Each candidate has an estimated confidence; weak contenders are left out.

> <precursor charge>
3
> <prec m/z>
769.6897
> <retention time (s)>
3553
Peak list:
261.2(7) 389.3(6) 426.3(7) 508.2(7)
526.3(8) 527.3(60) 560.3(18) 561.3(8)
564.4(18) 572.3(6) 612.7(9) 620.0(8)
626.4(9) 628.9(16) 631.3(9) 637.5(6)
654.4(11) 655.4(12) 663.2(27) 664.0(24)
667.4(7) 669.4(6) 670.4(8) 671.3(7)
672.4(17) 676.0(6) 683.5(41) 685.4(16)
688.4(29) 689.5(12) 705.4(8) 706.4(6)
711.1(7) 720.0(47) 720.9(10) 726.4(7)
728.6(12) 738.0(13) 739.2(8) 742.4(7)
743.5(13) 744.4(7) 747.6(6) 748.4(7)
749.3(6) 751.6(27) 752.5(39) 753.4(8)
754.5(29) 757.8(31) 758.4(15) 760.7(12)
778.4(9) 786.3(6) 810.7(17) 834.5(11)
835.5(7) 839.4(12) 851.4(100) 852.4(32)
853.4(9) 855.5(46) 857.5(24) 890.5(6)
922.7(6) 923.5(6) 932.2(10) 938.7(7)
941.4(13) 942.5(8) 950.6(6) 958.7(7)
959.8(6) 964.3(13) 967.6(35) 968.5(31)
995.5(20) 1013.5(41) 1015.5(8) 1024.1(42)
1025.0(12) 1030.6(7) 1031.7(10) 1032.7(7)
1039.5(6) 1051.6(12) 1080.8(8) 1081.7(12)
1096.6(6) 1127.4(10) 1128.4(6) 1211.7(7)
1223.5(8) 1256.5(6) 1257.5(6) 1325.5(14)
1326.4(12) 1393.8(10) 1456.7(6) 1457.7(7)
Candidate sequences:
- QIFNQM(ox)YGEESLYQDALNK (confidence 0.99)
Elemental formula: C101H151N25O35S | Monoisotopic mass: 2306.0525 Da | Mass error: -2.3 ppm | Share of listed intensity explained: 39% | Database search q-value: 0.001
Annotated peaks:
261.2: y2
560.3: y5
688.4: y6
851.4: y7
426.3: y7²⁺
964.3: y8
1051.6: y9
526.3: y9²⁺
655.4: y11²⁺
389.3: b3
631.3: b5
778.4: b6
941.4: b7
1127.4: b9
564.4: b9²⁺
1256.5: b10
628.9: b10²⁺
672.4: b11²⁺
1456.7: b12
810.7: b13²⁺
932.2: b15²⁺
967.6: b16²⁺
1024.1: b17²⁺
670.4: y6-H2O
834.5: y7-NH3
720.0: b12-H2O²⁺
561.3: y5+i
689.5: y6+i
835.5: y7-NH3+i
852.4: y7+i
942.5: b7+i
1128.4: b9+i
1257.5: b10+i

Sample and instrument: The peptides result from digestion with trypsin. Acquired on LTQ Orbitrap Velos with CID. Expect fragment mass errors of up to 0.5 m/z.